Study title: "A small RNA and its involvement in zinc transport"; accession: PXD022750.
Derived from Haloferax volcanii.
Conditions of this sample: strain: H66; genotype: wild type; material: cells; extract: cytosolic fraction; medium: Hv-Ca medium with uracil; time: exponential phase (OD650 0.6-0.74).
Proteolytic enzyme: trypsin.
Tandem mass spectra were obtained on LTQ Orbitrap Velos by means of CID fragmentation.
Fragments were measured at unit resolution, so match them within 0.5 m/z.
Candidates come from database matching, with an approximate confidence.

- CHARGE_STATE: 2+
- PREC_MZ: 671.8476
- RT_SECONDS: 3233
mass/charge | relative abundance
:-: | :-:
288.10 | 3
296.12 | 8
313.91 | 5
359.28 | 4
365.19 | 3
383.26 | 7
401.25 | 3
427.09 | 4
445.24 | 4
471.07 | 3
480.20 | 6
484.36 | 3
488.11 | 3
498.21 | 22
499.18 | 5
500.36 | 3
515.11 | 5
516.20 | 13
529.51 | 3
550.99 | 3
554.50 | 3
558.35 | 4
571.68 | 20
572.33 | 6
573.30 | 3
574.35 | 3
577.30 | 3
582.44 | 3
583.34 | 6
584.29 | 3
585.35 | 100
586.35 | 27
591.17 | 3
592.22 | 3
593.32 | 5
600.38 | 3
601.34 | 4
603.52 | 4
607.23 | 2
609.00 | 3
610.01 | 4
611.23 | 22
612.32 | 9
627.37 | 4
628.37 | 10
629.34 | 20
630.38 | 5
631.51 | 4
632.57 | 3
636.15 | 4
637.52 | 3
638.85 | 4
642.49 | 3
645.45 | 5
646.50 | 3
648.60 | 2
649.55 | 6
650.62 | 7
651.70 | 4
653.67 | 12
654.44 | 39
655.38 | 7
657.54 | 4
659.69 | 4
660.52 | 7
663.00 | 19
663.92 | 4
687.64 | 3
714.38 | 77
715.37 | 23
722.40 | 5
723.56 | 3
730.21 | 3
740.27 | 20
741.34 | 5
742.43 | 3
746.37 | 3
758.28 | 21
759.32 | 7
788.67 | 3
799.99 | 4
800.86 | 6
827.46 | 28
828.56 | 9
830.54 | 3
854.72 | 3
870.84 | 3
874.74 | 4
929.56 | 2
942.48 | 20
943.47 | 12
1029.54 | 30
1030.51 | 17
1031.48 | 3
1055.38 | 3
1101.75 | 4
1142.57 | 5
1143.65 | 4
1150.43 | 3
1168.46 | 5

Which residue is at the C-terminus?
Arginine, symbol R.

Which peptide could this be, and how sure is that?
* EALSDIEPEALR, 99%

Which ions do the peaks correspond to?
b(3)-H2O (296.12); y(3) (359.28); b(4)-H2O (383.26); b(4) (401.25); b(5)-H2O (498.21); b(5)-H2O iso1 (499.18); b(5) (516.20); y(10)^2 (571.68); y(5) (585.35); y(5) iso1 (586.35); b(6)-H2O (611.23); b(6)-H2O iso1 (612.32); b(6) (629.34); b(6) iso1 (630.38); precursor-H2O^2 (663.00); y(6) (714.38); y(6) iso1 (715.37); b(7)-H2O (740.27); b(7)-H2O iso1 (741.34); b(7) (758.28); b(7) iso1 (759.32); y(7) (827.46); y(7) iso1 (828.56); y(8) (942.48); y(8) iso1 (943.47); y(9) (1029.54); y(9) iso1 (1030.51); y(10) (1142.57); y(10) iso1 (1143.65)

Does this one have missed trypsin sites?
No site was missed.

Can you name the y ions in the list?
y3, y5, y6, y7, y8, y9 and y10.

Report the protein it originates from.
Uncharacterized protein (JK351_12745, A0A8T5C2I7), residues 13 to 24 (shared; other genes: 1).